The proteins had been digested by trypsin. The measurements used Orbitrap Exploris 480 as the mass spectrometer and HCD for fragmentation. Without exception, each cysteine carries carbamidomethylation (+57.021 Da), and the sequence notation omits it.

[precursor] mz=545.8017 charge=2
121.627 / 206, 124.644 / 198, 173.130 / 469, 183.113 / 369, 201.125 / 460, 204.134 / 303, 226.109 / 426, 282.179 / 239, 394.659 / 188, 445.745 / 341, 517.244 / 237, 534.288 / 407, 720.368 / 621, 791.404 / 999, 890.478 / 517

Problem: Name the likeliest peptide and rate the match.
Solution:
  VTVAWSKDGK | very strong, 99%

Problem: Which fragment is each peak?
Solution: 173.130: a(2), 183.113: b(2)-H2O, 201.125: b(2), 204.134: y(2), 282.179: b(3)-H2O, 445.745: y(8)(2+), 517.244: int(WSKD), 534.288: y(5), 720.368: y(6), 791.404: y(7), 890.478: y(8)

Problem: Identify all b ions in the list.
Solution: b2.

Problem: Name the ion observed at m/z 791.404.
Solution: Identity of m/z 791.404: y(7) - the last 7 residues (AWSKDGK), charge 1+.